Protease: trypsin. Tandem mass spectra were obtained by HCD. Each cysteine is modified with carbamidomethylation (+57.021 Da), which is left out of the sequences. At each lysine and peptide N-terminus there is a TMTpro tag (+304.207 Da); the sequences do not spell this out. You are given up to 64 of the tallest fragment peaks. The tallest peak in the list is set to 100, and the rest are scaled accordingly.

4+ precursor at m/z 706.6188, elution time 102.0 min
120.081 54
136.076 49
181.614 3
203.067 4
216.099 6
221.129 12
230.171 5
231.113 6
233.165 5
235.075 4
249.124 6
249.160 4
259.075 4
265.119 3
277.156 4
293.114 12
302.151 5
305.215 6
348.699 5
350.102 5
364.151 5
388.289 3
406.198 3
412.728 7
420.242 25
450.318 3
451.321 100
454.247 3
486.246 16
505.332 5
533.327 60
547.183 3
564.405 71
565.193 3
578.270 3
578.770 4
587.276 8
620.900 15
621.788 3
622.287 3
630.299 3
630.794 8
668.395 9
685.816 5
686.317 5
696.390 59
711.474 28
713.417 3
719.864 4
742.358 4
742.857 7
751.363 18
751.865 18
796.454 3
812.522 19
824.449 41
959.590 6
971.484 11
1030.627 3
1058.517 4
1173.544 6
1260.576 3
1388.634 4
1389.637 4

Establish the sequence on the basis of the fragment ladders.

The precursor's neutral mass is 2822.446 Da, given m/z 706.6188 and charge 4+.

y-ion series, C-terminus onward, starting at 19.018 (water plus a proton):
y1 451.321: +432.303 = K(+304.21)
y2 564.405: +113.084 = L/I
y3 711.474: +147.069 = F
y4 812.522: +101.048 = T
y5 959.590: +147.068 = F
y6 1030.627: +71.037 = A
Beyond the last y ion, up to the whole peptide (MH+): 1792.83 = unidentified residues

b series (read from the N-terminus; start 1.007, a proton):
b1 420.242: +419.235 = D with the terminal +304.21
b2 533.327: +113.085 = L/I
b3 696.390: +163.063 = Y
b4 824.449: +128.059 = Q
b5 971.484: +147.035 = M(+15.99)
b6 1058.517: +87.033 = S
b7 1173.544: +115.027 = D
b8 1260.576: +87.032 = S
b9 1388.634: +128.058 = Q

From b 1388.634, y 1030.627 and the neutral mass: 405.20 = unidentified residues

What the steps support is DLYQM[+15.9949]SDSQ[gap 405.20]AFTFLK; they leave the rest open. I and L are not distinguished.

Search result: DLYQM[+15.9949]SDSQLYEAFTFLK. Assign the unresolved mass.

The gap of 405.20 is LYE, calculated 405.190.
Total: 2822.433 Da calculated, 2822.446 Da from the precursor.

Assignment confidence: 0.99
Assigned peaks: imm F = 120.081; imm Y = 136.076; int(SD) = 203.067; int(SQ) = 216.099; int(FT-CO) = 221.129; int(FT-H2O) = 231.113; int(M[+15.9949]S) = 235.075; int(FT) = 249.124; int(LY-CO) = 249.160; int(YE-CO) = 265.119; int(LY) = 277.156; int(YE) = 293.114; tag ion = 305.215; int(M[+15.9949]SD) = 350.102; int(YEA) = 364.151; int(LYE) = 406.198; b1 = 420.242; y1 = 451.321; a2 = 505.332; b2 = 533.327; y2 = 564.405; a3 = 668.395; b3 = 696.390; y3 = 711.474; a4 = 796.454; y4 = 812.522; b4 = 824.449; y5 = 959.590; b5 = 971.484; y6 = 1030.627; b6 = 1058.517; b7 = 1173.544; b8 = 1260.576; b9 = 1388.634; b9 iso1 = 1389.637